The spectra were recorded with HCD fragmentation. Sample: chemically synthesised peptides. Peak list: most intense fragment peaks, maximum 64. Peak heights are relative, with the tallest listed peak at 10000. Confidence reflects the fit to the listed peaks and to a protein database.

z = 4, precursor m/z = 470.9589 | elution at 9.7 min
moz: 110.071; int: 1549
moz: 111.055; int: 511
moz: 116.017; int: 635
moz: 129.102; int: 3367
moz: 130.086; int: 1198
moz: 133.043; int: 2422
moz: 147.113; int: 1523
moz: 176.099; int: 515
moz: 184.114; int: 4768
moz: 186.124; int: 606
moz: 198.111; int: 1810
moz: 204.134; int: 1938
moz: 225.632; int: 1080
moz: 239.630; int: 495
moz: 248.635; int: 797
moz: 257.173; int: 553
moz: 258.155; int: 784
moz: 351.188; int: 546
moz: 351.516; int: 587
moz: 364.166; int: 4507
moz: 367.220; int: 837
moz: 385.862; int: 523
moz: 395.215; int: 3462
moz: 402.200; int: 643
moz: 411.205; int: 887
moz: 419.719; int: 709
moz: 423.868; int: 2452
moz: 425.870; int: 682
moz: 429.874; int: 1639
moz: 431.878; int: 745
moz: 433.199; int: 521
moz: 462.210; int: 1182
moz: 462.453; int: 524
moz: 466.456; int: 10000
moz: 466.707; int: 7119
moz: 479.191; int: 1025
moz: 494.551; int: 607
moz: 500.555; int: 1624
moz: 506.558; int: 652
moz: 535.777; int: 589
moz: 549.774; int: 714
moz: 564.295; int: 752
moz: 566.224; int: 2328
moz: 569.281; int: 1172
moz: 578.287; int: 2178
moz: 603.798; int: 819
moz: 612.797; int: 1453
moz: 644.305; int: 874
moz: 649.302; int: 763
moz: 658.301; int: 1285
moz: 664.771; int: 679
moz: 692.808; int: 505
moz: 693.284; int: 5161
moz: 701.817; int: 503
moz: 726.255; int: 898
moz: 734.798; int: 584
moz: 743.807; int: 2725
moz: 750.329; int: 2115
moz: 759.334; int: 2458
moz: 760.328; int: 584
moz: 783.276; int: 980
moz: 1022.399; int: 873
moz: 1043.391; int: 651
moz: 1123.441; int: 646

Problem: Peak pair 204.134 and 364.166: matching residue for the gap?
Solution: The residue mass of cysteine (C) with carbamidomethylation is 160.031, which matches the gap of 160.032.

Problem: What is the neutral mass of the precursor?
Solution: Mass (neutral) 1879.806 Da, computed as (m/z − 1.00728) × 4.

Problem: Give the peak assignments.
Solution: y(1) +K at 147.113, y(2) +G at 204.134, y(3) +C[Carbamidomethyl] at 364.166, y(4) +D at 479.191, y(5) +S at 566.224, y(6) +C[Carbamidomethyl] at 726.255, y(7) +G at 783.276, y(9) +PY at 1043.391, y(11) 2+ +ER at 664.771, y(12) 2+ +G at 693.284, y(13) 2+ +T at 743.807, b(2) +RT at 258.155, b(3) +H at 395.215, b(3) 2+ at 198.111, b(4) 2+ +T at 248.635, b(7) 2+ +GER at 419.719, b(9) 2+ +PY at 549.774, b(10) 2+ +G at 578.287, b(10) 3+ at 385.862, b(11) 2+ +C[Carbamidomethyl] at 658.301, b(12) 2+ +S at 701.817, b(13) 2+ +D at 759.334, b(13) 3+ at 506.558, y(1)-H2O at 129.102, y(1)-NH3 at 130.086, y(2)-H2O at 186.124, y(13)-H2O 2+ at 734.798, b(4)-H2O 2+ at 239.630, b(7)-NH3 2+ at 411.205, b(10)-H2O 2+ at 569.281, b(11)-H2O 2+ at 649.302, b(12)-H2O 2+ at 692.808, b(13)-H2O 2+ at 750.329, a(3) at 367.220, parent-H2O 4+ at 466.456, parent-NH3 4+ at 466.707, immonium H at 110.071, immonium C(cam) at 133.043

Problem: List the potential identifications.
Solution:
1. RTHTGERPYGC[Carbamidomethyl]SDC[Carbamidomethyl]GK [confident, 99%]

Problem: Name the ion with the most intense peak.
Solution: Ion: parent-H2O 4+. m/z: 466.456. Corresponds to the whole peptide after loss of water.

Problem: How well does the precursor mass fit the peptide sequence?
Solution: Error +0.6 ppm vs. calculated m/z 470.9586.

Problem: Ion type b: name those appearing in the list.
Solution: b2, b3, b4, b7, b9, b10, b11, b12 and b13.

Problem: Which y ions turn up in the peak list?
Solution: y1, y2, y3, y4, y5, y6, y7, y9, y11, y12 and y13.